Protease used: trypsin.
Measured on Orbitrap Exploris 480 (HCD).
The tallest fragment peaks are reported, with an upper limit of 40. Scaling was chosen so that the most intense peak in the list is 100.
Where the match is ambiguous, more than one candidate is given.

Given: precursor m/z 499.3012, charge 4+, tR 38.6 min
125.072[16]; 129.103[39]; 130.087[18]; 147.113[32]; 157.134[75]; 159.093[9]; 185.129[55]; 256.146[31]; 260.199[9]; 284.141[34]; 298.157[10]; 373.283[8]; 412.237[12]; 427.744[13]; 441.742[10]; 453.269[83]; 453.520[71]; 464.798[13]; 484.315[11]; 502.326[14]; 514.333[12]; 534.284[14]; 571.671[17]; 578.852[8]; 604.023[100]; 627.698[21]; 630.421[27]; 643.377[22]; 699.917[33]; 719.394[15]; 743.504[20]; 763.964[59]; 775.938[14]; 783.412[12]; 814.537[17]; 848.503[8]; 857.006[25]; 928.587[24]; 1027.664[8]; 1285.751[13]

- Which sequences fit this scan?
  IAPWKIEEVNALKELLK
Conf.: almost certain

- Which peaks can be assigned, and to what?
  {"147.113": "y1", "260.199": "y2", "373.283": "y3", "502.326": "y4", "630.421": "y5", "743.504": "y6", "814.537": "y7", "928.587": "y8", "464.798": "y8²⁺", "1027.664": "y9", "514.333": "y9²⁺", "578.852": "y10²⁺", "1285.751": "y11", "643.377": "y11²⁺", "699.917": "y12²⁺", "763.964": "y13²⁺", "857.006": "y14²⁺", "571.671": "y14³⁺", "604.023": "y15³⁺", "453.269": "y15⁴⁺", "627.698": "y16³⁺", "185.129": "b2", "129.103": "y1-H2O", "130.087": "y1-NH3", "484.315": "y4-H2O", "848.503": "y14-NH3²⁺", "157.134": "a2", "256.146": "int. PW-CO", "284.141": "int. PW", "412.237": "int. PWK", "783.412": "int. PWKIEE", "159.093": "immonium W", "453.520": "y15⁴⁺ iso1"}